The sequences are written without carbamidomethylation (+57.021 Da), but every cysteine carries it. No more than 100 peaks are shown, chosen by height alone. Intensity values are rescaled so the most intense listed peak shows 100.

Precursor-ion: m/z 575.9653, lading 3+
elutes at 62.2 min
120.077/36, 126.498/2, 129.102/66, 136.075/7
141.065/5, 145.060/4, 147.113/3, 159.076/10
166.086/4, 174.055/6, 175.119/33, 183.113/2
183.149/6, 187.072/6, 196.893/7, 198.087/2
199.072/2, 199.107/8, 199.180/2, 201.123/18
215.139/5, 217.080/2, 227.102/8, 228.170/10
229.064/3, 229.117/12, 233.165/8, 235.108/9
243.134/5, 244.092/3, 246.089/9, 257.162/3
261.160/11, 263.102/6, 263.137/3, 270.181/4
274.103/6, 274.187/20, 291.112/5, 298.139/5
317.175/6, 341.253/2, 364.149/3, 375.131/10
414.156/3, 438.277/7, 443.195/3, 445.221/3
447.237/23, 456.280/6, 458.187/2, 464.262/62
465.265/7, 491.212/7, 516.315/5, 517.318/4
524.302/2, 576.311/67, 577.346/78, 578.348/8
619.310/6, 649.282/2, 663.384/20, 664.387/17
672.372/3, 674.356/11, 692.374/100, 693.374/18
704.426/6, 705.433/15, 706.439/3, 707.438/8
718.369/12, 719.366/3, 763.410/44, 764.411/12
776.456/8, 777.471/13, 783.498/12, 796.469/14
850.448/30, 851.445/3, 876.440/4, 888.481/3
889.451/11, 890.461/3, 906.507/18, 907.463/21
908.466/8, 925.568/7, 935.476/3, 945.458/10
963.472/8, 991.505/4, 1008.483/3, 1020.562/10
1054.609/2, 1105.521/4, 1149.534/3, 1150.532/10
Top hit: VKLDFDTGSADLW(kyn)VR
ID confidence: probable
PTMs: oxidation to kynurenine on W13 | Calculated mass: 1724.8733 Da | Explained intensity: 49% | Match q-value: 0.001 | Stretches of unproven order: V1-K2, F5-D6
Ion assignments: 175.119 is y1 +R | 274.187 is y2 +V | 464.262 is y3 +W(kyn) | 692.374 is y5 +DL | 763.410 is y6 +A | 850.448 is y7 +S | 907.463 is y8 +G | 228.170 is b2 +VK | 341.253 is b3 +L | 456.280 is b4 +D | 718.369 is b6 +FD | 876.440 is b8 +TG | 963.472 is b9 +S | 1149.534 is b11 +AD | 257.162 is y2-NH3 | 447.237 is y3-NH3 | 674.356 is y5-H2O | 889.451 is y8-H2O | 445.221 is y8-H2O++ | 1105.521 is y10-H2O | 438.277 is b4-H2O | 945.458 is b9-H2O | 935.476 is a9 | 141.065 is internal TG-H2O | 145.060 is internal GS | 159.076 is internal TG | 187.072 is internal AD | 199.072 is internal DT-H2O | 201.123 is internal LD-CO | 217.080 is internal DT | 229.117 is internal LD | 235.108 is internal DF-CO | 263.102 is internal DF | 274.103 is internal DTG | 364.149 is internal FDT | 491.212 is internal LDFD | 465.265 is y3 isotope | 693.374 is y5 isotope | 719.366 is b6 isotope | 764.411 is y6 isotope | 851.445 is y7 isotope | 890.461 is y8-H2O isotope | 908.466 is y8 isotope

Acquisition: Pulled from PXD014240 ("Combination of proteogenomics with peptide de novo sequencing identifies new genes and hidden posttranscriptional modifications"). The sample under study is from Sordaria macrospora. Sample conditions: strain: R19027 (wild type); genotype: wild type; genome: PRJNA391581; material: mycelium; time: 7 days; medium: BMM liquid medium; method: trypsin digestion, pH 8. Protease used: trypsin.